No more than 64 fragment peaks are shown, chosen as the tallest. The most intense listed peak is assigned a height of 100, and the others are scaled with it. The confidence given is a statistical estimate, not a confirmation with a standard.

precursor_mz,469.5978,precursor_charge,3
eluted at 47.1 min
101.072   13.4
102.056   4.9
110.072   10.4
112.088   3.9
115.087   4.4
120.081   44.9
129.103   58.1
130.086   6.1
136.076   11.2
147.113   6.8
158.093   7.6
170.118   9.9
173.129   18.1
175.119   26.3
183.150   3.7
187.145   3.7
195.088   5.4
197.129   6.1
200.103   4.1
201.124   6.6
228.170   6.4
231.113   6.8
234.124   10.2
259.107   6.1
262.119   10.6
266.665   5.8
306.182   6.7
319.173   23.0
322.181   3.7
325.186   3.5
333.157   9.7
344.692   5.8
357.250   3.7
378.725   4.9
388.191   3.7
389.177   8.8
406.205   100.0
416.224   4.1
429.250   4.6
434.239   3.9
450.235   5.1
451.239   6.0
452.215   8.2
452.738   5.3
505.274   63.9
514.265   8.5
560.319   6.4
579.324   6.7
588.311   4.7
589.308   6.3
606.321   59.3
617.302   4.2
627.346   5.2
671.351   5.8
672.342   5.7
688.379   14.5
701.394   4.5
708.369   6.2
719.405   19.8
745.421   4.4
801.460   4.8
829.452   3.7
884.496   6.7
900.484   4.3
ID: VKNFAQLTVSGSR 0.98
Molecular formula: C61H103N19O19; Precursor error: +2.7 ppm; Source protein: Replication factor C subunit 4 (RFC4, P35249); Precursor neutral mass: 1405.772 Da; Stretches of unproven order: V1-K2, N3-A5, G11-S12
Fragment matches: 175.119 [y1]; 319.173 [y3]; 406.205 [y4]; 505.274 [y5]; 606.321 [y6]; 719.405 [y7]; 228.170 [b2]; 560.319 [b5]; 688.379 [b6]; 344.692 [b6^2+]; 801.460 [b7]; 158.093 [y1-17]; 388.191 [y4-18]; 389.177 [y4-17]; 588.311 [y6-18]; 701.394 [y7-18]; 829.452 [y8-18]; 900.484 [y9-18]; 451.239 [y9-17^2+]; 325.186 [b3-17]; 671.351 [b6-17]; 884.496 [b8-18]; 173.129 [int. TV-28]; 200.103 [int. AQ]; 201.124 [int. TV]; 234.124 [int. NF-28]; 262.119 [int. NF]; 333.157 [int. NFA]; 101.072 [Imm-Q]; 112.088 [Imm-R-17]; 120.081 [Imm-F]

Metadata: This one is from Homo sapiens. Experimental condition: method: label-free. Peptides were generated by digestion with trypsin. These are HCD spectra.